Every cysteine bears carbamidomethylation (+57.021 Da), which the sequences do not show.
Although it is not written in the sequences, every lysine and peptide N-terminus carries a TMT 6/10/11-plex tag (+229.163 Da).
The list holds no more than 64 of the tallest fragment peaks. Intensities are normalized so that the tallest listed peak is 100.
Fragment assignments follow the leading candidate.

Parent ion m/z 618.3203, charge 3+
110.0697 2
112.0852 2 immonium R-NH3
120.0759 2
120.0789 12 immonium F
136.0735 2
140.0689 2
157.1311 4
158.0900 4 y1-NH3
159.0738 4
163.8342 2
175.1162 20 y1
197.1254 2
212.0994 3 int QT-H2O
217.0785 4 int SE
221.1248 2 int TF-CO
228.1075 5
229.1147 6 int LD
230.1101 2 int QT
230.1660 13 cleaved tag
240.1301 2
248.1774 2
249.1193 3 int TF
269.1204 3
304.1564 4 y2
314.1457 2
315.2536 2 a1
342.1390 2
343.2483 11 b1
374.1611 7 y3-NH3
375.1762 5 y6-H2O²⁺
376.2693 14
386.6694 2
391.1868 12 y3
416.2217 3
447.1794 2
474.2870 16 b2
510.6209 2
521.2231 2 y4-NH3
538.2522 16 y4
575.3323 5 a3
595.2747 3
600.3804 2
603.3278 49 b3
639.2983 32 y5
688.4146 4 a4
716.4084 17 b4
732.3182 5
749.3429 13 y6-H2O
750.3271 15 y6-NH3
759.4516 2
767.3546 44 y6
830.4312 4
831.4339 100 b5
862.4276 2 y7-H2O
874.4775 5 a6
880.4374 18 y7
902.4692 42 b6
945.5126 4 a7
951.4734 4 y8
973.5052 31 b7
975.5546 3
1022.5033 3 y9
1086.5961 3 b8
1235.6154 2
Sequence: LMELDAAIQTFSER
Estimated probability: 99%
Competing matches: none in contention
Molecular formula: C78[13C]4H134N19[15N]O26S
Precursor error: -11.5 ppm
Intensity explained: 87%
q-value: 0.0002
From protein: Nesprin-1 (Syne1, Q6ZWR6)
Species: Mus musculus
Order taken from the database: none

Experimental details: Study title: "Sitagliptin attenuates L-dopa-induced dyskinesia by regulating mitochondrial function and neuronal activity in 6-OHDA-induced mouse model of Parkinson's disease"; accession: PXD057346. The origin of the sample is Mus musculus. Digestion protease: trypsin. Peptides were fragmented with HCD and the spectra were recorded on Orbitrap Exploris 240.